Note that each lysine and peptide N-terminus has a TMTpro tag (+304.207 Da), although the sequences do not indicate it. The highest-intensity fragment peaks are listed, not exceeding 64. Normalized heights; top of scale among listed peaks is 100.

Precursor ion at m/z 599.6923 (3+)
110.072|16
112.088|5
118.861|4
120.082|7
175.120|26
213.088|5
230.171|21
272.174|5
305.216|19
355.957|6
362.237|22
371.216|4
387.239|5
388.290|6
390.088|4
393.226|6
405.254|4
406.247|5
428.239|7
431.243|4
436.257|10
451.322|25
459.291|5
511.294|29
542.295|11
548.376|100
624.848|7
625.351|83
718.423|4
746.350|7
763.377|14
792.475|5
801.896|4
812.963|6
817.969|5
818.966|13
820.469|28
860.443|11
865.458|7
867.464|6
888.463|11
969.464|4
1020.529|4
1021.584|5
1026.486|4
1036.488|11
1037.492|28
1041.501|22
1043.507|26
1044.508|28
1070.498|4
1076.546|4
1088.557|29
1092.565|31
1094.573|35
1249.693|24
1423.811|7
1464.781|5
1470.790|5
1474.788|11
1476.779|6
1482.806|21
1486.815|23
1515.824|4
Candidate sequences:
* GPPPRPDLDPK - 0.99
Modifications: only the fixed ones
Formula: C69[13C]14H135N17[15N]4O22
Mass error: +6.1 ppm
Matched intensity: 36%
Backbone bonds with an ion: 6 of 10
Source protein: Tapasin (Tapbp, Q9R233)
Protein positions: 56-66
Taxon: Mus musculus
Annotation:
- 451.322: y1
- 548.376: y2
- 718.423: y10++
- 362.237: b1
- 459.291: b2
- 405.254: b5++
- 1021.584: b7
- 511.294: b7++
- 1249.693: b9
- 625.351: b9++
- 792.475: b5-NH3
- 112.088: R-NH3 immonium
- 305.216: intact tag

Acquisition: The material is from Mus musculus. Sample conditions: run type: fraction series; material: white adipose tissue; fraction: basic pH reverse phase fraction 26. Enzyme: trypsin. Recorded with HCD fragmentation (instrument: Q Exactive HF).